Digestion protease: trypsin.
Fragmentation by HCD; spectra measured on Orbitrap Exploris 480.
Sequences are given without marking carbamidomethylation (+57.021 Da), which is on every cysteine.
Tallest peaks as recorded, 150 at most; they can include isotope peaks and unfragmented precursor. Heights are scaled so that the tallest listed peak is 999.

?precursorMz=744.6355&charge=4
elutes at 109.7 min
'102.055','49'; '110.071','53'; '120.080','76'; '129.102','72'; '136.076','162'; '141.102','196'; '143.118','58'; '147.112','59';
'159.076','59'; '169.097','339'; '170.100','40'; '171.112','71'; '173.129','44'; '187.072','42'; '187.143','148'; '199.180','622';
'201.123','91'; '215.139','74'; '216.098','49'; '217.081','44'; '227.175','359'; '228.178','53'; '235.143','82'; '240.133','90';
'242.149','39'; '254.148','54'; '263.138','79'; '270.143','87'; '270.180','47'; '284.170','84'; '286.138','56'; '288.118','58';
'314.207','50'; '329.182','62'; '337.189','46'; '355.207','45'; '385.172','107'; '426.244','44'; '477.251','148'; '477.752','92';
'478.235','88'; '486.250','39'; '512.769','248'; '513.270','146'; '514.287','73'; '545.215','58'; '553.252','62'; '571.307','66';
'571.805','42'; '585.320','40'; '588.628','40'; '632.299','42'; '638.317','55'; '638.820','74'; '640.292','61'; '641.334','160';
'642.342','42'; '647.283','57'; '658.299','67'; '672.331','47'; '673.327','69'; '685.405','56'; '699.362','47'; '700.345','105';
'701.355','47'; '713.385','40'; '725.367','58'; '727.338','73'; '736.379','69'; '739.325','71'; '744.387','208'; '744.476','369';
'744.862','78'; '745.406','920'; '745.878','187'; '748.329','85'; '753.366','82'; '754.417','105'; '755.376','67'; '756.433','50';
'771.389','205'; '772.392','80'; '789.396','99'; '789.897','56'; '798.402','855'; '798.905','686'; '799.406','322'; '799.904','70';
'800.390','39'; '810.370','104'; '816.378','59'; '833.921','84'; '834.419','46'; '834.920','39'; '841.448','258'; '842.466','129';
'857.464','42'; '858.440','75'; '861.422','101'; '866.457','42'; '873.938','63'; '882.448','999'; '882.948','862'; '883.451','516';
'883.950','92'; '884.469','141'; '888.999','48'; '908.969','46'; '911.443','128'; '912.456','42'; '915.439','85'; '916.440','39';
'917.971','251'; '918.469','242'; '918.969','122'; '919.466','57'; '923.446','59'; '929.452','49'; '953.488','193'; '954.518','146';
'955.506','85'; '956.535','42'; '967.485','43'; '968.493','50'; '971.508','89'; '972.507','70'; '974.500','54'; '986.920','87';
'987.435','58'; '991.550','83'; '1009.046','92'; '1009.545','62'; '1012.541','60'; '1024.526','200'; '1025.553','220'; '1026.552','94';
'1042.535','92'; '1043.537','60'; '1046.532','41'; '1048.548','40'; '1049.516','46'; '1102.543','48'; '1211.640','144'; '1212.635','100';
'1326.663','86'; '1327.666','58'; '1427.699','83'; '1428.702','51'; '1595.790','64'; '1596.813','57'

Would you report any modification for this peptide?
No.

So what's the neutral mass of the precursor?
By the relation M = (m/z − 1.00728) × 4, M is 2974.513 Da.

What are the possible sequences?
LISEAADALSAVAPAPATDGEALSISQAAHK
P(correct): 99%

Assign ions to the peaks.
y18 2+ 882.448
y18 2+ isotope 882.948
y16 2+ 798.402
y16 2+ isotope 798.905
a2 199.180
y18 2+ 2nd isotope 883.451
b2 227.175
internal-AP 169.097
y16 2+ 2nd isotope 799.406
y8 841.448
y19 2+ 917.971
y19 2+ isotope 918.469
b8 771.389
b11-H2O 1024.526
internal-AP-CO 141.102
b10-H2O 953.488
y6 641.334
y12 1211.640
b9 884.469
y19 2+ 2nd isotope 918.969
internal-PATD 385.172
b7 700.345
y7 754.417
y12 isotope 1212.635
y16-H2O 2+ 789.396
y18 2+ 3rd isotope 883.950
b11 1042.535
internal-IS 201.123
internal-APA 240.133
b10 971.508
internal-PAT 270.143
y13 1326.663
y17 2+ 833.921
y2 284.170
y14 1427.699
b8-H2O 753.366
b8 isotope 772.392
b5 514.287
y1-H2O 129.102
internal-AV 171.112
y16 2+ 3rd isotope 799.904
b10 isotope 972.507
y16 1595.790
y18-NH3 2+ 873.938
internal-ISQ 329.182
b11 isotope 1043.537
y1 147.112
internal-SA 159.076
y13 isotope 1327.666
internal-SEA 288.118
internal-AV-CO 143.118
y19 2+ 3rd isotope 919.466
y16-H2O 2+ isotope 789.897
b2 isotope 228.178
imm. H 110.071
y14 isotope 1428.702
b3 314.207
internal-SQ 216.098
imm. E 102.055
b7 isotope 701.355
y17 2+ isotope 834.419
y19-H2O 2+ 908.969
y3 355.207
internal-SE 217.081
y4 426.244
internal-IS-CO 173.129
y20 2+ 967.485
y6 isotope 642.342
b9-H2O 866.457
internal-AD 187.072
y22 2+ 1046.532
b6 585.320
internal-AP isotope 170.100
y18 3+ 588.628
internal-AVA 242.149
y17 2+ 2nd isotope 834.920

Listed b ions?
b2, b3, b5, b6, b7, b8, b9, b10 and b11.

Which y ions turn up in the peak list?
y1, y2, y3, y4, y6, y7, y8, y12, y13, y14, y16, y17, y18, y19, y20 and y22.